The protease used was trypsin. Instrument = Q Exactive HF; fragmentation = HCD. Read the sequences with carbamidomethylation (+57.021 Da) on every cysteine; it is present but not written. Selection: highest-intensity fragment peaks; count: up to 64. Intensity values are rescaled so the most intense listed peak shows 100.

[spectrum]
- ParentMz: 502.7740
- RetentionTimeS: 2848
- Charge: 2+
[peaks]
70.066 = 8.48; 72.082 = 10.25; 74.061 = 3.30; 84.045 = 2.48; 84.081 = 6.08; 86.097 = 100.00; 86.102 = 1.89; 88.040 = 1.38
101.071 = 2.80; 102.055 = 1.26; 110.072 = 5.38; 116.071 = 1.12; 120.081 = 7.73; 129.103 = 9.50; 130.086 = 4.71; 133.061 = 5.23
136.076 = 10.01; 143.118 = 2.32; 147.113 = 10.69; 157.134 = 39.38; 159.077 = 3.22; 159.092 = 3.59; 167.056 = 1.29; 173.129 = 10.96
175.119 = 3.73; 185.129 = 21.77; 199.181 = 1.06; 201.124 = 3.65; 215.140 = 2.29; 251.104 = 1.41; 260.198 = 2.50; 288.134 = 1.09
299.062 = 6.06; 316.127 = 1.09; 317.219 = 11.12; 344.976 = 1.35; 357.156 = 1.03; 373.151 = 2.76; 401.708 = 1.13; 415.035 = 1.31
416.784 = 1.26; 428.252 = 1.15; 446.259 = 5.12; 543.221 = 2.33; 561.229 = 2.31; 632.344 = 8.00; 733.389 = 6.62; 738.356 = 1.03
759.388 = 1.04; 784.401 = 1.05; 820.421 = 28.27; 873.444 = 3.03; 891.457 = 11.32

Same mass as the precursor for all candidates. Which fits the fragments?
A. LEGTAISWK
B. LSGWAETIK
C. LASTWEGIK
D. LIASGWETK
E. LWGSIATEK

C, namely LASTWEGIK. b and y ion matches: 2 for A, 4 for B, 9 for C, 2 for D and 2 for E.

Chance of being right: 99%
Fragment assignments: T immonium 74.06, E-H2O immonium 84.05, K-NH3 immonium 84.08, L/I immonium 86.10, E immonium 102.06, y1-H2O 129.10, y1-NH3 130.09, y1 147.11, a2 157.13, internal AS 159.08, W immonium 159.09, b2 185.13, y2 260.20, internal TW 288.13, internal WE 316.13, y3 317.22, internal WEG 373.15, y7-H2O++ 401.71, y4-H2O 428.25, y4 446.26, y5 632.34, y6 733.39, y7 820.42, y8-H2O 873.44, y8 891.46